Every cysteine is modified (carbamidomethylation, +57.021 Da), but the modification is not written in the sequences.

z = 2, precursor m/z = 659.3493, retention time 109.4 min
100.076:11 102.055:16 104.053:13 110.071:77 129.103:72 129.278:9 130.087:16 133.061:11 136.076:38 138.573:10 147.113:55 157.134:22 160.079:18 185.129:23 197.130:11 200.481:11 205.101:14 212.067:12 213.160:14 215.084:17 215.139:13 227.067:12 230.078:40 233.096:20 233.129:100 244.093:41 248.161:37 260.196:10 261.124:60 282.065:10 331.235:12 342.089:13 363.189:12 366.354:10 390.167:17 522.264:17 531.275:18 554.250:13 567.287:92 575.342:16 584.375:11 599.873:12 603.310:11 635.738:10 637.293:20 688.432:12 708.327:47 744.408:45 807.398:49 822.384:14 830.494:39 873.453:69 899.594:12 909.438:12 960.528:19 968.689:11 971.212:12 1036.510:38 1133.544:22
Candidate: LAPYECGPVALK
ID confidence: 99%
Alternatives: none close
Modifications: only the fixed ones
Chemical formula: C60H96N14O17S
Calculated mass: 1316.6799 Da
Mass error: +3.2 ppm
Matched intensity: 36%
Backbone bonds with an ion: 8 of 11
Observed mass: 1316.684 Da
Order taken from the database: L1-A2, G7-V9
What each peak is: 147.113 [y1], 260.196 [y2], 331.235 [y3], 584.375 [y6], 744.408 [y7], 873.453 [y8], 1036.510 [y9], 567.287 [y10²⁺], 185.129 [b2], 129.103 [y1-H2O], 130.087 [y1-NH3], 157.134 [a2], 390.167 [internal PYE], 102.055 [Imm-E], 136.076 [Imm-Y]

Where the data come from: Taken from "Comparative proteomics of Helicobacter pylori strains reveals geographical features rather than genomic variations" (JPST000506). The sample: organism: Helicobacter pylori. Digestion of the proteins employed trypsin.